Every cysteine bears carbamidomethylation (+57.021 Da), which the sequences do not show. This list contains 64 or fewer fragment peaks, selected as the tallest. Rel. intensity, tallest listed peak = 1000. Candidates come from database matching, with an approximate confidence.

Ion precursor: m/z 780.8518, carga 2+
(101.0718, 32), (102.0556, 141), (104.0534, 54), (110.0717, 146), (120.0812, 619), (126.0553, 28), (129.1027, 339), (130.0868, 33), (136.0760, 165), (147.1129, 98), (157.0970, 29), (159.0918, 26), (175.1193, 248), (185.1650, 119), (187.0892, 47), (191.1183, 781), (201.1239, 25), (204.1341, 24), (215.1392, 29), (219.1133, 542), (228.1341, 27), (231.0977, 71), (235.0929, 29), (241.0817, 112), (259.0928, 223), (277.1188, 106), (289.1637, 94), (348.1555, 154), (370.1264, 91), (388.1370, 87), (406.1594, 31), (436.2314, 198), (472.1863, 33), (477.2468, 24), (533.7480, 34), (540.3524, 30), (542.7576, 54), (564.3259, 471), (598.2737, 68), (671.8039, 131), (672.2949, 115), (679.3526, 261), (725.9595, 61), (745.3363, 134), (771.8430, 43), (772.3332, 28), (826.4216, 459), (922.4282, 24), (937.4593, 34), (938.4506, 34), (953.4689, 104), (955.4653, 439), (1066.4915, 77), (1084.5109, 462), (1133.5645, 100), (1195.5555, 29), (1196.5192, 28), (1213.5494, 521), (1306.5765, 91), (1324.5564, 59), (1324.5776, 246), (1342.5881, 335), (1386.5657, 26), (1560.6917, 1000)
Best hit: AFEEEEFDKFNR
ID confidence: 99%
Modifications: none
Molecular formula: C70H97N17O24
Theoretical neutral mass: 1559.6892 Da
Precursor error: -0.1 ppm
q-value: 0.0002
Protein: 2,3-bisphosphoglycerate-independent phosphoglycerate mutase (PGAM, Q38AH1)
Taxon: Trypanosoma brucei
Precursor neutral mass: 1559.689 Da
Stretches of unproven order: none
Assigned peaks:
1560.6917 → precursor
191.1183 → a2
120.0812 → imm. F
219.1133 → b2
1213.5494 → y9
564.3259 → y4
1084.5109 → y8
826.4216 → y6
955.4653 → y7
1342.5881 → y10
679.3526 → y5
175.1193 → y1
1324.5776 → y10-H2O
259.0928 → int(EE)
436.2314 → y3
348.1555 → b3
102.0556 → imm. E
745.3363 → y11^2
671.8039 → y10^2
241.0817 → int(EE-H2O)
277.1188 → int(FE)
289.1637 → y2
370.1264 → int(EEE-H2O)
388.1370 → int(EEE)
1066.4915 → y8-H2O
231.0977 → int(EE-CO)
598.2737 → y9-H2O^2
542.7576 → y8^2
771.8430 → precursor-H2O^2
937.4593 → y7-H2O
533.7480 → y8-H2O^2
406.1594 → int(FEE)
772.3332 → precursor-NH3^2
1196.5192 → y9-NH3

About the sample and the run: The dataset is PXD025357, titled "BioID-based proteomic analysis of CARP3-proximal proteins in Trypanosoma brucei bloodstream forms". The sample was taken from Trypanosoma brucei. Experimental condition: material: cells; time: bloodstream form. For digestion, trypsin was used. Data were collected on Q Exactive. Where isotope peaks gave a fragment's charge, it was converted to its singly charged m/z.